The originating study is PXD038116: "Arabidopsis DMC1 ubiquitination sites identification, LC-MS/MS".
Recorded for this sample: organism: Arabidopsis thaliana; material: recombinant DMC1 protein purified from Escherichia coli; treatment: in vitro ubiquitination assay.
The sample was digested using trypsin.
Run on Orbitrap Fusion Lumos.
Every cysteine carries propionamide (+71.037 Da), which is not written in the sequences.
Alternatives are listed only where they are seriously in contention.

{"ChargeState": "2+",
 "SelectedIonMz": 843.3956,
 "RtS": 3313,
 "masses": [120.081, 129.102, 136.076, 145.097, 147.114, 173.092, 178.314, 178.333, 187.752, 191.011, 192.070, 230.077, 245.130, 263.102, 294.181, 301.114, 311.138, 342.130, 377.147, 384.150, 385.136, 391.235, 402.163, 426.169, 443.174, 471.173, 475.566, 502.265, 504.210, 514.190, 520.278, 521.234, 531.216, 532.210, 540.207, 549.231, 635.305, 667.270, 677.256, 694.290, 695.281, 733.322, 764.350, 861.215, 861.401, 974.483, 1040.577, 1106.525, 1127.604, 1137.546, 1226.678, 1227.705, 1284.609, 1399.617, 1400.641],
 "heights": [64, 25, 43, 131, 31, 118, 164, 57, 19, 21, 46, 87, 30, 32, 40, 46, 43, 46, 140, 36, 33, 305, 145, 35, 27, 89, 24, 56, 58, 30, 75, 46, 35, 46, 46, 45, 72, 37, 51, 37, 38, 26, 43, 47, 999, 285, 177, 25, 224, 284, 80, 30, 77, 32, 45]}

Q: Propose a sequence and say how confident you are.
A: TANDFYIPEDEPFK
Conf.: 0.90
Competing matches: -

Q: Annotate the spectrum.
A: 120.081 immonium F; 129.102 y1-H2O; 136.076 immonium Y; 145.097 a2; 147.114 y1; 173.092 b2; 230.077 ND internal; 245.130 PF internal; 263.102 DF internal; 294.181 y2; 301.114 AND internal; 311.138 FY internal; 342.130 PED internal; 377.147 NDF internal; 384.150 b4-H2O; 385.136 b4-NH3; 391.235 y3; 402.163 b4; 426.169 DFY internal; 471.173 PEDE internal; 502.265 y4-H2O; 520.278 y4; 521.234 a5; 531.216 b5-H2O; 532.210 b5-NH3; 540.207 NDFY internal; 549.231 b5; 635.305 y5; 694.290 b6-H2O; 764.350 y6; 861.401 y7; 974.483 y8; 1137.546 y9; 1284.609 y10

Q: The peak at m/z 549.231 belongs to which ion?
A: The identity of the m/z 549.231 peak is b5: the first 5 residues (TANDF), charge 1+.

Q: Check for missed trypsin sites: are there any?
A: Count: 0.

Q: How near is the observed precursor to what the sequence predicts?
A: Calculation gives m/z 843.3883, hence an error of +8.6 ppm.

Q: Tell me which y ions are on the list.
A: y1, y2, y3, y4, y5, y6, y7, y8, y9 and y10.